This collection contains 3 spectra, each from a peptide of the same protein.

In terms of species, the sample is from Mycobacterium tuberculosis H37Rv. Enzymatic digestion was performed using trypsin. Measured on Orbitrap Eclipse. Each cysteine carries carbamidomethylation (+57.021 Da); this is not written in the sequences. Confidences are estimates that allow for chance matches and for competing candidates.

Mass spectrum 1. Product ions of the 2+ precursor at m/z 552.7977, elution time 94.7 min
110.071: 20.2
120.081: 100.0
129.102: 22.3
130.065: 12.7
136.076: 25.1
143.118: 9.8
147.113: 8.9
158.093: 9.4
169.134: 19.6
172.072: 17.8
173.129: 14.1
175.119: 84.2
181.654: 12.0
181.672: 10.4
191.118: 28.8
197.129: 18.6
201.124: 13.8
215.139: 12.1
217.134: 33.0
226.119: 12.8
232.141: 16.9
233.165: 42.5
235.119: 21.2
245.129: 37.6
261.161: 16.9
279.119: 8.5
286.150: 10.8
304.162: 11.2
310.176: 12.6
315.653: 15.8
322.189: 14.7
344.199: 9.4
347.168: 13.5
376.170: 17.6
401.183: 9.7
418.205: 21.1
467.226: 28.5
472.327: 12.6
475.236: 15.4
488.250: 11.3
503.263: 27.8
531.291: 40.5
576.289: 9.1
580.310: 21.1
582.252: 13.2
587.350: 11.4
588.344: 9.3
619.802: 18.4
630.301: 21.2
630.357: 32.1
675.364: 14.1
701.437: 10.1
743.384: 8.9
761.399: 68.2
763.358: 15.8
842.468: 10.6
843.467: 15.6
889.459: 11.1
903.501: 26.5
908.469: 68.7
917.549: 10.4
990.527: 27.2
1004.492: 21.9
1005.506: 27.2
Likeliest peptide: VPFMVLAGDR
Estimated confidence: confident
Interpreted peaks: {"120.081": "immonium F", "175.119": "y1", "908.469": "y8", "761.399": "y7", "531.291": "y5", "245.129": "int(PF)", "217.134": "int(PF-28)", "630.357": "y6", "503.263": "y9^2+", "418.205": "y4", "169.134": "a2", "197.129": "b2", "376.170": "int(PFM)", "475.236": "b4", "347.168": "y3", "401.183": "y4-17", "158.093": "y1-17", "344.199": "b3", "743.384": "y7-18", "279.119": "int(FM)"}

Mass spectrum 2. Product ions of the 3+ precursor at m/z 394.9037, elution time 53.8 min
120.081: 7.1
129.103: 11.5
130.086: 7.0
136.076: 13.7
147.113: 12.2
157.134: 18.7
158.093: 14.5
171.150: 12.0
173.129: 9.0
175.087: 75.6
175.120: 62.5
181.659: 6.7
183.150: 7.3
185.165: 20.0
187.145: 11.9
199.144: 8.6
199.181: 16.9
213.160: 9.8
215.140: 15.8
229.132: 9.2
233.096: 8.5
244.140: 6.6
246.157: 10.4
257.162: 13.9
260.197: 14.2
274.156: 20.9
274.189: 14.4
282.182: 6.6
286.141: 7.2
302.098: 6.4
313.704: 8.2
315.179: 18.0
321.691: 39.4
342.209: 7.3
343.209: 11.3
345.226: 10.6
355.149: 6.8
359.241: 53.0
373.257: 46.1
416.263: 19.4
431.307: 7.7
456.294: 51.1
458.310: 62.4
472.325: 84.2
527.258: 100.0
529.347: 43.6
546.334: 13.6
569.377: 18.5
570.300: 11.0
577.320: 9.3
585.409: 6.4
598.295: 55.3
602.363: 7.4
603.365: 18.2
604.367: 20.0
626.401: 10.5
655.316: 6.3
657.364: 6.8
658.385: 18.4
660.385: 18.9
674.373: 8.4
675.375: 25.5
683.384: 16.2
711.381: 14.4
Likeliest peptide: RGTPDAIVVVR
Estimated confidence: confident
Interpreted peaks: {"527.258": "b5", "472.325": "y4", "175.120": "y1", "598.295": "b6", "373.257": "y3", "315.179": "b3", "683.384": "a7", "158.093": "b3^2+", "274.189": "y2", "711.381": "b7", "257.162": "y2-17", "570.300": "a6", "585.409": "y5"}

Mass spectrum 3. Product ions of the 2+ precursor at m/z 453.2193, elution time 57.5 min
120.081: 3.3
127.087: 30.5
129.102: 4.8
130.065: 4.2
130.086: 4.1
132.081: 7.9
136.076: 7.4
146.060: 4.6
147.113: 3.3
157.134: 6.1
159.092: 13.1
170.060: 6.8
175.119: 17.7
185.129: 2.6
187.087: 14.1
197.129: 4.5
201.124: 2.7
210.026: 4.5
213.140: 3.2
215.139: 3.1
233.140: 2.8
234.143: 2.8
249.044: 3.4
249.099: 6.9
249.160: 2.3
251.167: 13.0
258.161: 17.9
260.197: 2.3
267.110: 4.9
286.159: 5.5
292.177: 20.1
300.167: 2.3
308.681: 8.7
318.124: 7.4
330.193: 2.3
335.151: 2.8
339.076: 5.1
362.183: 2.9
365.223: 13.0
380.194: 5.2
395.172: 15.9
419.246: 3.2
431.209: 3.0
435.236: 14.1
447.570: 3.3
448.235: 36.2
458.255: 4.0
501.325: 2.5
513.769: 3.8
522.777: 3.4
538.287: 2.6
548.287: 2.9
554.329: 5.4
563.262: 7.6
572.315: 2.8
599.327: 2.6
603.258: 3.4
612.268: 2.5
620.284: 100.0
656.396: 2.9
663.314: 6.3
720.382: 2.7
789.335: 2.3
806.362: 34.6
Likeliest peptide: VWGDLCR
Estimated confidence: confident
Interpreted peaks: {"620.284": "y5", "448.235": "y3", "806.362": "y6", "258.161": "a2", "175.119": "y1", "395.172": "y6-17^2+", "159.092": "immonium W", "563.262": "y4", "318.124": "y2-17", "286.159": "b2", "603.258": "y5-17", "431.209": "y3-17", "335.151": "y2", "789.335": "y6-17"}

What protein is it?
Threonine--tRNA ligase (thrS, P9WFT5).

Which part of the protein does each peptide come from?
RGTPDAIVVVR (41-51), VWGDLCR (203-209), VPFMVLAGDR (631-640).

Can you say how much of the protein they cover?
28 of 692 residues; coverage 4%.